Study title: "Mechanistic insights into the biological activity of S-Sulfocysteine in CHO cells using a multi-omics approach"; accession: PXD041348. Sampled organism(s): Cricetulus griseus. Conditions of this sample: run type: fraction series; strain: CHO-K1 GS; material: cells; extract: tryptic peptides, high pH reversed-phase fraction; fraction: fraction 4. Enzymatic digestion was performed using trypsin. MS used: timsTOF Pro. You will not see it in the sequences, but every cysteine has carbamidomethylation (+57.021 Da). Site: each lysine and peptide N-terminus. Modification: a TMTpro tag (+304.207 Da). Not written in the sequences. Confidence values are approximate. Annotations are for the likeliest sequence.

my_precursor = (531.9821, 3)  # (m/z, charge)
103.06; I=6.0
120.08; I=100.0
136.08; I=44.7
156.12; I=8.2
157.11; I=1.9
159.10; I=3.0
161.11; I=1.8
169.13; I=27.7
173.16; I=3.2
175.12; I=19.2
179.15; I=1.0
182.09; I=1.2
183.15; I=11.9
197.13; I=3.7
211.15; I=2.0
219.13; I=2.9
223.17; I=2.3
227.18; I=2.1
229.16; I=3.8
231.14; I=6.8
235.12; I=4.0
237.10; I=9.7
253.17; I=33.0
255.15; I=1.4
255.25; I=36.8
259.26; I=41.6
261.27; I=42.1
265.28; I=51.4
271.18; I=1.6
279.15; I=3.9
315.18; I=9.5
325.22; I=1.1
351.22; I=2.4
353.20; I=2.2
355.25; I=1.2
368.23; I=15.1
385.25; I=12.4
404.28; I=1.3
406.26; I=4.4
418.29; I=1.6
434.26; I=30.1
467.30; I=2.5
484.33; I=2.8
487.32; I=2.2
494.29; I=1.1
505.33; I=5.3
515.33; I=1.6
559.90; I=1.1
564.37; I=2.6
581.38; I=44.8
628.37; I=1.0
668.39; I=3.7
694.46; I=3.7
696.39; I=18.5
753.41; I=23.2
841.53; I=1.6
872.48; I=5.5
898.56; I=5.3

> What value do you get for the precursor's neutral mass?
Multiplying (m/z − 1.00728) by 3 gives a neutral mass of 1592.924 Da.

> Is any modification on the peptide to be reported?
No, none to report.

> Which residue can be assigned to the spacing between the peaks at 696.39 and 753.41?
The two peaks differ by 57.02; this matches glycine (G), residue mass 57.02.

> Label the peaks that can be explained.
175.12: y1+, 385.25: y3+, 484.33: y4+, 581.38: y5+, 694.46: y6+, 841.53: y7+, 898.56: y8+, 434.26: b1+, 696.39: b3+, 753.41: b4+, 368.23: y3-NH3+, 467.30: y4-NH3+, 406.26: a1+, 505.33: a2+, 668.39: a3+, 169.13: int(PV-CO), 183.15: int(LP-CO), 197.13: int(PV), 211.15: int(LP), 120.08: imm(F), 136.08: imm(Y)

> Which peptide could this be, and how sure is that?
EVYGFLPVPLR (prob. 0.99)

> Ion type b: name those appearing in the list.
b1, b3 and b4.

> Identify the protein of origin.
Procollagen galactosyltransferase 1 (H671_1g2646, A0A061IMD6), residues 779 to 789 (not unique: other genes encoding it, 3).

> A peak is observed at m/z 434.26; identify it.
The signal at m/z 434.26 is annotated b1+: the first residue (E), charge 1+.